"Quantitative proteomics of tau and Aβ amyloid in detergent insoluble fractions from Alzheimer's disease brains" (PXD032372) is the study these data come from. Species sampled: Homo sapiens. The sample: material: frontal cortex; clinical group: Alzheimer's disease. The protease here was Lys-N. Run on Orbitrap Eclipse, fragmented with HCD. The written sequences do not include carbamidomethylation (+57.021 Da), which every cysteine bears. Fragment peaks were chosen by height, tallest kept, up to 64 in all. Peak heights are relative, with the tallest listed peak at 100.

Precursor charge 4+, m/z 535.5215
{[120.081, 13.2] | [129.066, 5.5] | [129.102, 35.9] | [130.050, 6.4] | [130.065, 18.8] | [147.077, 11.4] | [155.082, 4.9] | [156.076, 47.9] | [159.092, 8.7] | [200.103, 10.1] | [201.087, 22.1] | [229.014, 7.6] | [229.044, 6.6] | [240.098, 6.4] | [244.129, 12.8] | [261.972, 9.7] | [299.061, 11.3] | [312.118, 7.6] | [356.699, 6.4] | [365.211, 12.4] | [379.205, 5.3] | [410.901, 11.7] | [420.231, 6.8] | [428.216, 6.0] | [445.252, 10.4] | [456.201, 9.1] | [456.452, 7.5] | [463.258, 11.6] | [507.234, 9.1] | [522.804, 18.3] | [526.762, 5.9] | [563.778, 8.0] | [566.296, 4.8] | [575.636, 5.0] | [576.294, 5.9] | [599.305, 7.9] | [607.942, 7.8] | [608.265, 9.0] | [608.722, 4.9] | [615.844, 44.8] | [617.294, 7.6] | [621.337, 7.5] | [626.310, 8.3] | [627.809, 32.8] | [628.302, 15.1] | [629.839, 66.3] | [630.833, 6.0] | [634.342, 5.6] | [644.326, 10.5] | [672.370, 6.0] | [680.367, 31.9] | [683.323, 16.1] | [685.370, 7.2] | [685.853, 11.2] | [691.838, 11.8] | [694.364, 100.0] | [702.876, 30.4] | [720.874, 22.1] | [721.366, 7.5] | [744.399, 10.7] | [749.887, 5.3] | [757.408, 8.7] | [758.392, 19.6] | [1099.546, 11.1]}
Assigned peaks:
| m/z | ion |
|---|---|
| 156.076 | y(1) +H |
| 507.234 | y(9)(2+) |
| 563.778 | y(10)(2+) +L |
| 599.305 | y(11)(2+) +A |
| 627.809 | y(12)(2+) +G |
| 691.838 | y(13)(2+) +Q |
| 628.302 | y(17)(3+) |
| 129.102 | b(2)(2+) +KK |
| 644.326 | b(5) +EEE |
| 757.408 | b(6) +L |
| 379.205 | b(6)(2+) |
| 683.323 | y(13)-NH3(2+) |
| 626.310 | b(5)-H2O |
| 428.216 | internal ELQG |
Likeliest peptide: KKEEELQGALARGDDETLH
How sure: 0.90
Mods: none | Elemental formula: C89H147N27O34 | Monoisotopic mass: 2138.0604 Da | Mass error: -1.6 ppm | Explained intensity: 24% | Backbone bonds with an ion: 8 of 18 | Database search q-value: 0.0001 | Organism: Homo sapiens | Stretches of unproven order: A11-L18